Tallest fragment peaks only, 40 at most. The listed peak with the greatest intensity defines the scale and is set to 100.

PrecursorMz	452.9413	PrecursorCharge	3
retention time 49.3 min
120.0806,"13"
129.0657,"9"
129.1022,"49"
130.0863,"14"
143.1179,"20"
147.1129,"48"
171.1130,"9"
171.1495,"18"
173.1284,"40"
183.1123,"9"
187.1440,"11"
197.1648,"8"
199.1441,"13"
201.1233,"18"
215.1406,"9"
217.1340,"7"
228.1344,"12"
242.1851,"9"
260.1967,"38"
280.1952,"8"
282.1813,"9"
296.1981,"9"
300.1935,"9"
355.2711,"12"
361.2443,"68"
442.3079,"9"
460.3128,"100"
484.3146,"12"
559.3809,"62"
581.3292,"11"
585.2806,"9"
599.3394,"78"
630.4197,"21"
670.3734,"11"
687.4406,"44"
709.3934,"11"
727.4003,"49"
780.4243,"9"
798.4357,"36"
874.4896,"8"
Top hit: KVLEEAGAVVTLK, probability 99%
Mods: none
Precursor mass error: -0.3 ppm
Explained intensity: 91%
Cleavages seen: 8 of 12
Protein match: 50S ribosomal protein L12 (rpl12, A0A6B7II65)
Residues: 118-130
Ion assignments:
120.0806,"13" [none]
129.0657,"9" [internal AG]
129.1022,"49" [y(1)-H2O+]
130.0863,"14" [y(1)-NH3+]
143.1179,"20" [internal AV-CO]
147.1129,"48" [y(1)+]
171.1130,"9" [internal AV]
171.1495,"18" [internal VV-CO]
173.1284,"40" [internal VT-CO]
183.1123,"9" [internal VT-H2O]
187.1440,"11" [internal TL-CO]
197.1648,"8" [none]
199.1441,"13" [internal VV]
201.1233,"18" [internal VT]
215.1406,"9" [internal TL]
217.1340,"7" [none]
228.1344,"12" [internal GAV]
242.1851,"9" [y(2)-H2O+]
260.1967,"38" [y(2)+]
280.1952,"8" [y(5)++]
282.1813,"9" [internal VVT-H2O]
296.1981,"9" [none]
300.1935,"9" [internal VVT]
355.2711,"12" [none]
361.2443,"68" [y(3)+]
442.3079,"9" [none]
460.3128,"100" [y(4)+]
484.3146,"12" [none]
559.3809,"62" [y(5)+]
581.3292,"11" [b(5)-H2O+]
585.2806,"9" [none]
599.3394,"78" [b(5)+]
630.4197,"21" [y(6)+]
670.3734,"11" [b(6)+]
687.4406,"44" [y(7)+]
709.3934,"11" [b(7)-H2O+]
727.4003,"49" [b(7)+]
780.4243,"9" [b(8)-H2O+]
798.4357,"36" [b(8)+]
874.4896,"8" [none]

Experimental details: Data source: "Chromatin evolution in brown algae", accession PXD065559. Sample details: organism: Undaria pinnatifida; medium: Provasoli enriched seawater; extract: acid-extracted histones, in-gel trypsin digest; method: Orbitrap Astral, data-dependent acquisition. The peptides result from digestion with trypsin. Note that fragmentation was by HCD.